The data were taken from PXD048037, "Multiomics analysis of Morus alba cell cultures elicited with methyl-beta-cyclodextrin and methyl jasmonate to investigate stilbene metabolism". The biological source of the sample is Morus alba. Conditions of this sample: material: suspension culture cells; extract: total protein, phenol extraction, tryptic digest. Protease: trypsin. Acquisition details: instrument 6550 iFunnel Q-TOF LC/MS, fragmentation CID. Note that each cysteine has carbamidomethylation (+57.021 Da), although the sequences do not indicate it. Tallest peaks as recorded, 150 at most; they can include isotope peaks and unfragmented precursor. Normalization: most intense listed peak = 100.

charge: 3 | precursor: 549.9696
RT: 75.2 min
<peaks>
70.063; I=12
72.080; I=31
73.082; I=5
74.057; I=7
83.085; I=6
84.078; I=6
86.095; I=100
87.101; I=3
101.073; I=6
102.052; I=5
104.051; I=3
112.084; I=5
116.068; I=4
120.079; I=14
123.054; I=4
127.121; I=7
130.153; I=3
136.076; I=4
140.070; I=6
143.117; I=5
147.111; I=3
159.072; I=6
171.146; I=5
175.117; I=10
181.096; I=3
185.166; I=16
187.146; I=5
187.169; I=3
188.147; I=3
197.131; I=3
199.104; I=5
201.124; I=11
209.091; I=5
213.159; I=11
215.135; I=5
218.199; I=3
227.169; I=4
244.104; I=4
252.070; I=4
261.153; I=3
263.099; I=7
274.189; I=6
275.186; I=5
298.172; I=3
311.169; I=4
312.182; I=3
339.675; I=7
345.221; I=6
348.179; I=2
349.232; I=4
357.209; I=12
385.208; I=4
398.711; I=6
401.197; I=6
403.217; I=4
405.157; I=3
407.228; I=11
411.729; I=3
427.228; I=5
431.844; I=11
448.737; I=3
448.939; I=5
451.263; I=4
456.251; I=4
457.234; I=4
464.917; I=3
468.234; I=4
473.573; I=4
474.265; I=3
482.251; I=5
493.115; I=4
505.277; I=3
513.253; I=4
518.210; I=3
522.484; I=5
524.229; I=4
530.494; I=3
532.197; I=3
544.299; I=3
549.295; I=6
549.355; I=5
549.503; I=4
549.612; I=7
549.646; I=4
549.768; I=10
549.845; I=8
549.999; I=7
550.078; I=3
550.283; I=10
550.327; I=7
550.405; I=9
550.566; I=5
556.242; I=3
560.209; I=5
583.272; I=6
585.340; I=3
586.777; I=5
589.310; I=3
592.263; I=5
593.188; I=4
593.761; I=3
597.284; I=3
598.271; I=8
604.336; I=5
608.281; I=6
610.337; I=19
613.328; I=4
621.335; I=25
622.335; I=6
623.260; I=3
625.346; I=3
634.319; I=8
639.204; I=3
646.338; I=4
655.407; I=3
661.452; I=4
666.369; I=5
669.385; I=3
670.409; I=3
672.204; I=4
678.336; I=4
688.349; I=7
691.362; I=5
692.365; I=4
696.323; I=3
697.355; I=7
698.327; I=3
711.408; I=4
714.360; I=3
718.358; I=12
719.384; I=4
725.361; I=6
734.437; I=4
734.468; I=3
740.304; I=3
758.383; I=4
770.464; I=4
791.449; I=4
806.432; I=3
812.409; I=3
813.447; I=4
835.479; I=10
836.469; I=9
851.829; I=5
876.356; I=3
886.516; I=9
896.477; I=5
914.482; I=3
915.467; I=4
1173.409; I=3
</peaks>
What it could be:
- LVN(+0.98)TPSTVTIFEAVR | very high, 98%
Modifications: deamidation on N3 | Molecular formula: C74H122N18O24 | Calculated monoisotopic mass: 1646.8879 Da | Precursor mass error: -0.6 ppm | Intensity explained: 35% | Bond coverage: 11 of 14 | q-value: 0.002 | Neutral mass: 1646.887 Da | Stretches of unproven order: L1-V2, N3-T4, P5-S6
Assigned peaks: 70.063: Imm-P | 72.080: Imm-V | 73.082: Imm-V 13C | 86.095: Imm-L/I | 120.079: Imm-F | 175.117: y1 | 185.166: a2 | 201.124: internal-TV | 213.159: b2 | 274.189: y2 | 311.169: y5²⁺ | 345.221: y3 | 385.208: internal-PSTV | 456.251: y4-H2O | 457.234: y4-NH3 | 474.265: y4 | 544.299: precursor-NH3³⁺ | 610.337: y11²⁺ | 613.328: b6 | 621.335: y5 | 622.335: y5 13C | 714.360: b7 | 813.447: b8 | 835.479: y7 | 896.477: b9-H2O | 914.482: b9